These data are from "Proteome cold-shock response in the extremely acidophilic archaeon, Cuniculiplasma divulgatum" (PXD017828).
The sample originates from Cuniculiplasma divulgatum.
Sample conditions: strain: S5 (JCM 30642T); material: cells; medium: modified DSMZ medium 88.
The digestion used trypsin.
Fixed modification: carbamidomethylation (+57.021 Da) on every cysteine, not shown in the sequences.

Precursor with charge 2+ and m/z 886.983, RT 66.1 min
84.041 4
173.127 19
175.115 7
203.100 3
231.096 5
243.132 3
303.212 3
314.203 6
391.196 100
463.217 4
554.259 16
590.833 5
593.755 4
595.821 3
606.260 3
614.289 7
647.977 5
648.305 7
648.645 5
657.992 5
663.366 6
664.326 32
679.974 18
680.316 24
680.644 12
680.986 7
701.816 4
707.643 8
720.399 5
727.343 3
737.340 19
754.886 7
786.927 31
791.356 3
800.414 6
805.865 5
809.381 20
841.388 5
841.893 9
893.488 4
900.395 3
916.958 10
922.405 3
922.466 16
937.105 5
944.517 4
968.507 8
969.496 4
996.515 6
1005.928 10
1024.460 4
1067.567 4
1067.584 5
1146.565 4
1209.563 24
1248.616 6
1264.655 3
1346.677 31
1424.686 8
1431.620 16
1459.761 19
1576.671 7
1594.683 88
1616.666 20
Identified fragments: 1146.565 y10 | 1346.677 y12 +VT | 1459.761 y13 +I | 786.927 y14²⁺ +L | 314.203 b3 +SIL | 173.127 a2
Top candidate: SILIVTDSPMHLTAFK
Confidence: fairly high
Also possible: none found
Calculated monoisotopic mass: 1771.9542 Da; Matched intensity: 15%; Backbone bonds with an ion: 4 of 15; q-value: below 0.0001; Neutral mass: 1771.951 Da; Order taken from the database: S1-I2, V5-T6, D7-K16